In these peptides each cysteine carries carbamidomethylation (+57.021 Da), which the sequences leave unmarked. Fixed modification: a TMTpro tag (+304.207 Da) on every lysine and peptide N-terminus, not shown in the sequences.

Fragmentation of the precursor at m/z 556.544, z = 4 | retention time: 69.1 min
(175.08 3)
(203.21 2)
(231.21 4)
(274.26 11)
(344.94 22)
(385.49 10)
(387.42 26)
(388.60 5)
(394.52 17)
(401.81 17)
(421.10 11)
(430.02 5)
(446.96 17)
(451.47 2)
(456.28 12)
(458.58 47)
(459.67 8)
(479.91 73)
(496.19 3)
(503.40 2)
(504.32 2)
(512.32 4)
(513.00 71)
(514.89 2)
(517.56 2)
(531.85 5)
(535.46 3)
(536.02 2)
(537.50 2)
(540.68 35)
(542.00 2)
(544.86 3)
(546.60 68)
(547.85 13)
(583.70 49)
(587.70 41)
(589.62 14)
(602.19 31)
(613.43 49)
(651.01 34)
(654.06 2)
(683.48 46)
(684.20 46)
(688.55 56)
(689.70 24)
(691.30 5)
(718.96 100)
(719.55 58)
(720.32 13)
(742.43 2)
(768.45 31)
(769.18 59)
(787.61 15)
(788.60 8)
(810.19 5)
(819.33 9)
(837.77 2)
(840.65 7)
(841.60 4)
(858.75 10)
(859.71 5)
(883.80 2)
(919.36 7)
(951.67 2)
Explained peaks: y2 +VR = 274.26, y3 +I = 387.42, y4 +A = 458.58, y6 +TE = 688.55, y6^2+ = 344.94, y7 +V = 787.61, y7^2+ = 394.52, y8 +A = 858.75, y8^2+ = 430.02, b8^2+ = 602.19, b9^2+ +Y = 683.48, b10^2+ +A = 718.96, b11^2+ +V = 768.45, b12^2+ +T = 819.33, b13^2+ +E = 883.80, y8-H2O = 840.65, y8-H2O^2+ = 421.10, y3 M+1 = 388.60, y4 M+1 = 459.67, y6 M+1 = 689.70, y7 M+1 = 788.60, y8 M+1 = 859.71
First choice: RPSANCDPYAVTEAIVR
Confidence: secure
Other possibilities: none
Chemical formula: C89[13C]7H156N26[15N]2O30S; Calculated monoisotopic mass: 2222.1438 Da; Explained intensity: 40%; Bond coverage: 8 of 16; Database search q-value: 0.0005; Order taken from the database: R1-P8, V16-R17

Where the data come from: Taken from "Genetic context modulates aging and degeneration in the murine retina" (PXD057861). Sample species: Mus musculus. Proteomics part of a multi-omics study of retinal aging across nine genetically diverse mouse strains (C57BL/6J, 129S1/SvImJ, NZO/HlLtJ, WSB/EiJ, CAST/EiJ, PWK/PhJ, NOD/ShiLtJ, A/J, BALB/cJ) at 4, 12 and 18+ months in both sexes. Retinal samples were randomized into TMTpro 16-plex multiplexes with a pooled carrier channel, so each run mixes strains and ages. Experimental condition: material: retina; mixed conditions: nine mouse strains at 4, 12 and 18 months, both sexes, plus pooled carrier channel. Protease used: trypsin. Mass spectrometer Orbitrap Eclipse, fragmentation CID. Fragment m/z values are accurate only to about 0.5.